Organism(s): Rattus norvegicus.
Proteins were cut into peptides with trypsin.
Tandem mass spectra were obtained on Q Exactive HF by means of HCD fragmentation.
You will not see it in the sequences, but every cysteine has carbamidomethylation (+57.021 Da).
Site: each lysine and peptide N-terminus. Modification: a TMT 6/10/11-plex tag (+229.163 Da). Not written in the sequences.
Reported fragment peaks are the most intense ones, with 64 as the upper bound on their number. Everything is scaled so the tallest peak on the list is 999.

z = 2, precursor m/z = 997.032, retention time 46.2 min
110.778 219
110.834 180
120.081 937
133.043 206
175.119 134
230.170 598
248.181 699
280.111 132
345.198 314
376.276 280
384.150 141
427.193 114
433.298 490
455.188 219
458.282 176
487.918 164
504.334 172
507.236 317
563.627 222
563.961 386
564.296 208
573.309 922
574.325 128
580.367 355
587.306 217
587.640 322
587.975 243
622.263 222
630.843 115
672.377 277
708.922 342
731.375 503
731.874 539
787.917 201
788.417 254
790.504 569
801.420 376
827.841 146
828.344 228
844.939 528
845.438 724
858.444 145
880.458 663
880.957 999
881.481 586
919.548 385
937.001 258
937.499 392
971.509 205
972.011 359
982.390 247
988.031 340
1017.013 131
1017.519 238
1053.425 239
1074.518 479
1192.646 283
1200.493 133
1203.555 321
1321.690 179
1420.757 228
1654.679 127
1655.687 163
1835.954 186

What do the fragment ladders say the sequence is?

Precursor m/z 997.032 at 2+ works out to 1992.049 Da neutral mass.

Take water plus a proton (19.018) as the start and read the y series from the C-terminus:
y1 376.276: +357.258 = K(+229.16)
y2 433.298: +57.022 = G
y3 580.367: +147.069 = F
y5 790.504: +210.137 = a gap consistent with L/I + P
y6 919.548: +129.044 = E
y? 1192.646: +273.098 = a gap consistent with C(+57.02) + L/I, or S + W
y? 1321.690: +129.044 = E
y? 1420.757: +99.067 = V
Final y -> MH+: 572.30 = a gap (residues unknown)

b series, N-terminal end first, starting from the mass of a proton (1.007):
b1 345.198: +344.191 = D with the terminal +229.16
b2 458.282: +113.084 = L/I
b3 573.309: +115.027 = D
b4 672.377: +99.068 = V
b5 801.420: +129.043 = E
b6 858.444: +57.024 = G
b8 1074.518: +216.074 = a gap consistent with D + T, or E + S
b9 1203.555: +129.037 = E

These steps get as far as DLDVEG[216.074]E[210.137]FGK, leaving the gaps open. Leu and Ile weigh the same, so both are written L.

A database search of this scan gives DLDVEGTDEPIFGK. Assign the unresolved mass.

- TD: calculated 216.075, observed 216.074
- PI: calculated 210.137, observed 210.137
The peptide's calculated mass is 1992.046 Da.

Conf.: very high
Identified fragments: 120.081 -> immonium F | 230.170 -> tag ion | 345.198 -> b1 | 376.276 -> y1 | 433.298 -> y2 | 458.282 -> b2 | 573.309 -> b3 | 580.367 -> y3 | 672.377 -> b4 | 790.504 -> y5 | 801.420 -> b5 | 858.444 -> b6 | 919.548 -> y6 | 988.031 -> precursor-H2O^2 | 1074.518 -> b8 | 1192.646 -> y9 | 1203.555 -> b9 | 1321.690 -> y10 | 1420.757 -> y11